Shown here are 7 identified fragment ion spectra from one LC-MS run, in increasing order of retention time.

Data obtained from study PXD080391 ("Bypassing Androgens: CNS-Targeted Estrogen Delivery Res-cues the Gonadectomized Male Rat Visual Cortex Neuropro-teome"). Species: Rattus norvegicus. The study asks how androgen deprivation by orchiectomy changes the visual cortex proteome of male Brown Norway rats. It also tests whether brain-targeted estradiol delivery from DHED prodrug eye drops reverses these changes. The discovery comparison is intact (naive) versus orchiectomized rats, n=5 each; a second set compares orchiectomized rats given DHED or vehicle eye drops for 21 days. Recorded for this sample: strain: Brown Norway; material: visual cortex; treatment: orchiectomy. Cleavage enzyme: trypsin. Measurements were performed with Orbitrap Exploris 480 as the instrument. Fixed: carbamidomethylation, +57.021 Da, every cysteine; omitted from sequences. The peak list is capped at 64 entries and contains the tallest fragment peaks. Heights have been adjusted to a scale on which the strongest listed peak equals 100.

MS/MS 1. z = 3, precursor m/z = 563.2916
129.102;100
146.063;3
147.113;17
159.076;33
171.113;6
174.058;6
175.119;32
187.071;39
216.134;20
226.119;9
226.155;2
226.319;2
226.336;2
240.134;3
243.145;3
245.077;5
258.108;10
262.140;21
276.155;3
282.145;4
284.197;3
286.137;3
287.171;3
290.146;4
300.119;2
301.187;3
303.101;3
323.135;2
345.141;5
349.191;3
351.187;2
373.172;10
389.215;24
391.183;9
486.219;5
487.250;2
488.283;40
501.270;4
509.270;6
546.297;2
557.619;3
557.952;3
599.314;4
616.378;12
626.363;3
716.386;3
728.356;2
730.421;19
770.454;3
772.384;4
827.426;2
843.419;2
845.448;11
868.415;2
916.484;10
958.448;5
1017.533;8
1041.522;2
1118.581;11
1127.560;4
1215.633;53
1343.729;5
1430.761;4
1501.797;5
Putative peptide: GEASKPTTADNKVVDR
Conf.: 99%
Explained intensity: 61% | Source protein: Microtubule-associated protein 6 (Map6, Q63560)
Labelled peaks: 159.076 (a2), 175.119 (y1), 187.071 (b2), 216.134 (internal SK), 226.155 (internal KP), 243.145 (internal NK), 258.108 (b3), 287.171 (internal ASK), 290.146 (y2), 345.141 (b4), 389.215 (y3), 486.219 (internal PTTAD), 488.283 (y4), 501.270 (y14+++), 509.270 (y9++), 557.619 (precursor-NH3+++), 557.952 (precursor-NH3+++ isotope), 599.314 (y11-H2O++), 616.378 (y5), 730.421 (y6), 772.384 (b8), 843.419 (b9), 845.448 (y7), 916.484 (y8), 958.448 (b10), 1017.533 (y9), 1118.581 (y10), 1215.633 (y11), 1343.729 (y12), 1430.761 (y13), 1501.797 (y14)

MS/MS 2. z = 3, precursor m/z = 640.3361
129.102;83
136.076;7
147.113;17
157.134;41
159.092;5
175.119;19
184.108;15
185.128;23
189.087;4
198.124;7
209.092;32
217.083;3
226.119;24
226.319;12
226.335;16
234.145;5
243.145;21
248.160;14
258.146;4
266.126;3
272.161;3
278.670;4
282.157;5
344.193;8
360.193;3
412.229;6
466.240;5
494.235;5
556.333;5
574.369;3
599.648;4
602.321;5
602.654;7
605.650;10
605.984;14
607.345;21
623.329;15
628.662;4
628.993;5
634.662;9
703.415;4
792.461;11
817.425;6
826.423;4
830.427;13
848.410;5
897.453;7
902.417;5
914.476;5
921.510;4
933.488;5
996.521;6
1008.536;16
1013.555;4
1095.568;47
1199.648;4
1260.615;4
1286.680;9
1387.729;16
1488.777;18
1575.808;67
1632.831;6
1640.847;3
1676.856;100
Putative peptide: NKTSTTSSVVASAEQPRR
Conf.: 99%
Explained intensity: 40% | Source protein: Protein phosphatase inhibitor 2 (Ppp1r2, P50411)
Labelled peaks: 175.119 (y1), 226.119 (b2-NH3), 243.145 (b2), 258.146 (internal VAS), 278.670 (y4++), 344.193 (b3), 556.333 (y4), 602.321 (y17+++), 602.654 (y17+++ isotope), 634.662 (precursor-NH3+++), 826.423 (y7-NH3), 897.453 (y8-NH3), 914.476 (y8), 996.521 (y9-NH3), 1013.555 (y9), 1199.648 (y11), 1286.680 (y12), 1387.729 (y13), 1488.777 (y14), 1575.808 (y15), 1676.856 (y16)

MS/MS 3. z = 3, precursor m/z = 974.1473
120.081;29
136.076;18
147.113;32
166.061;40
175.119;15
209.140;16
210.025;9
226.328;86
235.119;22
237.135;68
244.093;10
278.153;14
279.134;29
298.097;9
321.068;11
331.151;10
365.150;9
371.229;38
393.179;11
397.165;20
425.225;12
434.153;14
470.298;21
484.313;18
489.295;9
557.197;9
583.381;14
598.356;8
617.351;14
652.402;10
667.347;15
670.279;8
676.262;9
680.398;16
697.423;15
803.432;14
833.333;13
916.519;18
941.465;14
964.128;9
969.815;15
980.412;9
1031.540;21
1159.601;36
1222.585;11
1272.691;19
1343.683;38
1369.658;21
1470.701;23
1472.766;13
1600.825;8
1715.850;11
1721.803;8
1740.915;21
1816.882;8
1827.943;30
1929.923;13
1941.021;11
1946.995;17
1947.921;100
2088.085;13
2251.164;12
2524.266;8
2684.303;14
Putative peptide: VHCCLYFISPTGHSLRPLDLEFMK
Conf.: 99%
Explained intensity: 30%
Labelled peaks: 120.081 (immonium F), 136.076 (immonium Y), 147.113 (y1), 209.140 (a2), 237.135 (b2), 278.153 (y2), 397.165 (b3), 425.225 (y3), 434.153 (internal CCL), 557.197 (b4), 667.347 (y5), 670.279 (b5), 980.412 (b7), 1740.915 (y15), 1827.943 (y16), 1941.021 (y17), 2088.085 (y18), 2251.164 (y19), 2524.266 (y21), 2684.303 (y22)

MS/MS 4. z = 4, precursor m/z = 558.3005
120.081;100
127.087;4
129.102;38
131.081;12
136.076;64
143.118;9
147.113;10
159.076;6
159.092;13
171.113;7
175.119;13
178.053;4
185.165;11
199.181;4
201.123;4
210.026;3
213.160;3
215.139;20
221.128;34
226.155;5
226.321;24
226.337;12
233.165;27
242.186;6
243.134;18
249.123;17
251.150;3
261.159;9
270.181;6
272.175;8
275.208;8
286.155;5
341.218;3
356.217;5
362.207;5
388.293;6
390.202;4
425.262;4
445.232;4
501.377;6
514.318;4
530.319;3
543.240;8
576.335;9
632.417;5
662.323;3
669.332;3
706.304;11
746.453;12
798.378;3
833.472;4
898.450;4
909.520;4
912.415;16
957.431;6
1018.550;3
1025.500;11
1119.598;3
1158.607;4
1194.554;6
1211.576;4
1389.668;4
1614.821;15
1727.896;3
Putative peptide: FLELLPKDSDYYNMLLKK
Conf.: 99%
Explained intensity: 57% | Source protein: AP-2 complex subunit beta (Ap2b1, P62944)
Labelled peaks: 120.081 (immonium F), 129.102 (y1-H2O), 136.076 (immonium Y), 147.113 (y1), 215.139 (internal LE-CO), 226.155 (internal PK), 233.165 (a2), 242.186 (internal LK), 243.134 (internal LE), 261.159 (b2), 275.208 (y2), 356.217 (internal LEL), 362.207 (a3), 388.293 (y3), 390.202 (b3), 501.377 (y4), 543.240 (internal PKDSD), 632.417 (y5), 706.304 (internal PKDSDY), 746.453 (y6), 909.520 (y7), 1158.607 (b10), 1389.668 (y11), 1614.821 (y13), 1727.896 (y14)
Looks chimeric with: TFLVWINEEDHLR/3 at m/z 557.95, with 175.119 (y1), 249.123 (b2), 425.262 (y3), 669.332 (y5), 798.378 (y6), 912.415 (y7), 1025.500 (y8), 1211.576 (y9)

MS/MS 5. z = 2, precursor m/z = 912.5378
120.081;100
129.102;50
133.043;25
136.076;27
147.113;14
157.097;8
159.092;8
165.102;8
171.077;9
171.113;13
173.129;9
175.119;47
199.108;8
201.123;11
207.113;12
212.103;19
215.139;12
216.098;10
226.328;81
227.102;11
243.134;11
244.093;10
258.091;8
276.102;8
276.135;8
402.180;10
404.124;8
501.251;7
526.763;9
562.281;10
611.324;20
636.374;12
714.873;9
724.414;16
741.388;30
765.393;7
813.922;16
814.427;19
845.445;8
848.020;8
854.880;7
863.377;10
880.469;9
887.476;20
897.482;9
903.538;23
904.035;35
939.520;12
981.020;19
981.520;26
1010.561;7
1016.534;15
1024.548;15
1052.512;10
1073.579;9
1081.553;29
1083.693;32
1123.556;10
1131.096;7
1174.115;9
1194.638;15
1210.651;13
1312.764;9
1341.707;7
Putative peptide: EIIRNDGVLLLQALTR
Conf.: 90%
Explained intensity: 21% | Source protein: General vesicular transport factor p115 (Uso1, P41542)
Labelled peaks: 175.119 (y1), 215.139 (a2), 243.134 (b2), 741.388 (b6), 848.020 (y15++), 897.482 (b8), 903.538 (precursor-H2O++), 904.035 (precursor-NH3++), 1010.561 (b9), 1083.693 (y10), 1312.764 (y12)

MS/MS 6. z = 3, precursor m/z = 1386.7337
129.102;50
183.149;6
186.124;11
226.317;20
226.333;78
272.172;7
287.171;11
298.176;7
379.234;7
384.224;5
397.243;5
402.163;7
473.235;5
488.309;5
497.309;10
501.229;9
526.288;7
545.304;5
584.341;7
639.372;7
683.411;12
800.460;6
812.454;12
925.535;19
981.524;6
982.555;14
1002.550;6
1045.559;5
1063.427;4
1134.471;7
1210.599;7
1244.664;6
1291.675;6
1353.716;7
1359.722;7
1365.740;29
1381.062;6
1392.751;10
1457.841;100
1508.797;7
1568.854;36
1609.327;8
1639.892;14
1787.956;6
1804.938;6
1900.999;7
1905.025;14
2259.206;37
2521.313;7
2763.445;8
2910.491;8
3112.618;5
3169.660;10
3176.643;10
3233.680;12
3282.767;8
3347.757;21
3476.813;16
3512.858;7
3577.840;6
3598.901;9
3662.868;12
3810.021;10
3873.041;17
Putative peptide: TGKPLSVELGPGIM[+15.9949]GAIFDGIQRPLSDISSQTQSIYIPR
Conf.: 90%
Explained intensity: 28% | Source protein: V-type proton ATPase catalytic subunit A (Atp6v1a, A0A1W2Q641)
Labelled peaks: 272.172 (y2), 287.171 (b3), 298.176 (internal PLS), 384.224 (b4), 397.243 (internal PLSV), 497.309 (b5), 526.288 (internal PLSVE), 584.341 (b6), 639.372 (internal PLSVEL), 683.411 (b7), 812.454 (b8), 925.535 (b9), 982.555 (b10), 1381.062 (precursor-NH3+++), 1392.751 (y12), 1787.956 (y33++), 1804.938 (y16), 2259.206 (y20), 2521.313 (y22), 3169.660 (y30-CH4SO), 3176.643 (y29), 3233.680 (y30), 3282.767 (y31-CH4SO)

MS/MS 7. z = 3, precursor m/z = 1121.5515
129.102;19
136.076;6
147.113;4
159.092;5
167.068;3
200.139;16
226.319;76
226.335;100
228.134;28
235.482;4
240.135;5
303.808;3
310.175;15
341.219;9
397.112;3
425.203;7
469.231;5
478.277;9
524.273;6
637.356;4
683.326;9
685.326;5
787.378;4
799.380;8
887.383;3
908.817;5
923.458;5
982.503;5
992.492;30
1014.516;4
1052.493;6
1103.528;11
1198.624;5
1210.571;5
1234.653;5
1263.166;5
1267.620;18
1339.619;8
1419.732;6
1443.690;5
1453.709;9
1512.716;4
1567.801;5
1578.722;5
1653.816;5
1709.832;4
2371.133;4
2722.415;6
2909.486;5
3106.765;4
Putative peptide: NIIHGSDSVESAEKEISLWFQPEELVDYK
Conf.: 99%
Explained intensity: 46% | Source protein: Nucleoside diphosphate kinase A (Nme1, Q05982)
Labelled peaks: 129.102 (y1-H2O), 136.076 (immonium Y), 147.113 (y1), 159.092 (immonium W), 200.139 (a2), 228.134 (b2), 310.175 (y2), 341.219 (b3), 425.203 (y3), 469.231 (internal PEEL), 478.277 (b4), 524.273 (y4), 637.356 (y5), 683.326 (internal PEELVD), 923.458 (b9), 992.492 (y8), 1052.493 (b10), 1103.528 (y9-NH3), 1210.571 (b12), 1267.620 (y10), 1339.619 (b13), 1453.709 (y11), 1653.816 (y13), 1709.832 (b16)